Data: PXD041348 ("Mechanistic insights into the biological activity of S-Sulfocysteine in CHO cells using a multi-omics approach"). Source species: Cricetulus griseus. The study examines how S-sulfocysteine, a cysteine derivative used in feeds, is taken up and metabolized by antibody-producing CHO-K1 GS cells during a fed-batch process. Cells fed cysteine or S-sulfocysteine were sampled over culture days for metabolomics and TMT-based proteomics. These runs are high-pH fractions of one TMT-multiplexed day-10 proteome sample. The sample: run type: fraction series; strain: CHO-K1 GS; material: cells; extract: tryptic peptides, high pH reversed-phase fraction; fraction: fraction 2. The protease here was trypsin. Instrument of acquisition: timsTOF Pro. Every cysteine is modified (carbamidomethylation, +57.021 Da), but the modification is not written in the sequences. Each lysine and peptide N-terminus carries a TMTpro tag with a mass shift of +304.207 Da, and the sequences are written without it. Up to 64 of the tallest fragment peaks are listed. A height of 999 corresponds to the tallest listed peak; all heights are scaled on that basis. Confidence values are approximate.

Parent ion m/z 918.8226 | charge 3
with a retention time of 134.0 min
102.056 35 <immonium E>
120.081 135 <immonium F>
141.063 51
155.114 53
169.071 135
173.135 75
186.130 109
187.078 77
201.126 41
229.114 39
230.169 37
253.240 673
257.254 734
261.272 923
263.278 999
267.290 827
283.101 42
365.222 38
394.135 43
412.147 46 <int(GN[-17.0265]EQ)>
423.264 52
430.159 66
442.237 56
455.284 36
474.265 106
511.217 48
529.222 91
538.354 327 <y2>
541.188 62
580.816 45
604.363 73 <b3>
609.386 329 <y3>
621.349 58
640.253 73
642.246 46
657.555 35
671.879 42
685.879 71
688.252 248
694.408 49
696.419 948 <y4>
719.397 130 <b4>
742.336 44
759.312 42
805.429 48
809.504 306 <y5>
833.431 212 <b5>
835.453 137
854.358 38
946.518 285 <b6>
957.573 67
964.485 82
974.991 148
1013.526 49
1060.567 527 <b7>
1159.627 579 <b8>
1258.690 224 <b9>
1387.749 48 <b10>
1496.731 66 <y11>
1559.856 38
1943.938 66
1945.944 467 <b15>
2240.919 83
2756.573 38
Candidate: LGEDNINVVEGN[-17.0265]EQFISASK - 0.50; LGEDNINVVEGNEQ[-17.0265]FISASK - 0.20
Too few site-determining ions to place the modification firmly.
Measured neutral mass: 2753.446 Da